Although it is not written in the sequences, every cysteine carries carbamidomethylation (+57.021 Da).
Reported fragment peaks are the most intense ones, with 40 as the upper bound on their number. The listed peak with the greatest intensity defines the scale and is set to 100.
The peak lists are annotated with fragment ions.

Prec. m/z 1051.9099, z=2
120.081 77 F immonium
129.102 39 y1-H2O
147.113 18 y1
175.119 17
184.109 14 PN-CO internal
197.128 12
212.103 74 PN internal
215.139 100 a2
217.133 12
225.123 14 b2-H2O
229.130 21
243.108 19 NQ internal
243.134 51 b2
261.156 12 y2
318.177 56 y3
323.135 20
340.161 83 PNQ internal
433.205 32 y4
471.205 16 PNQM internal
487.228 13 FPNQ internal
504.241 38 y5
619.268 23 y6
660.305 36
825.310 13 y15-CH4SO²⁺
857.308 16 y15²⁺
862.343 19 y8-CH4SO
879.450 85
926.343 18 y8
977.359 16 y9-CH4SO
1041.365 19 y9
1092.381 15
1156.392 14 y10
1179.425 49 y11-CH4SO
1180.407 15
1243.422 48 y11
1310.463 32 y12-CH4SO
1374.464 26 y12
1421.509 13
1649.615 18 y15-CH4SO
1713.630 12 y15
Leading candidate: EIFPNQMSDDCM[+15.9949]DADGNK
ID confidence: 99%
Alternative assignments: none
Elemental formula: C83H127N23O35S3 | Theoretical neutral mass: 2101.8027 Da | Mass error: +1.2 ppm | Bond coverage: 13 of 17 | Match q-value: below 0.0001 | Residues whose order the peaks leave open: E1-I2, P4-Q6, C11-M12

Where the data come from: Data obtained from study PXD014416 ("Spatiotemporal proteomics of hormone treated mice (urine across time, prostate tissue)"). The sample under study is from Mus musculus. The sample: material: prostate; treatment: untreated; time: 8 weeks. Protease used: trypsin. Fragmentation by HCD; spectra measured on Q Exactive.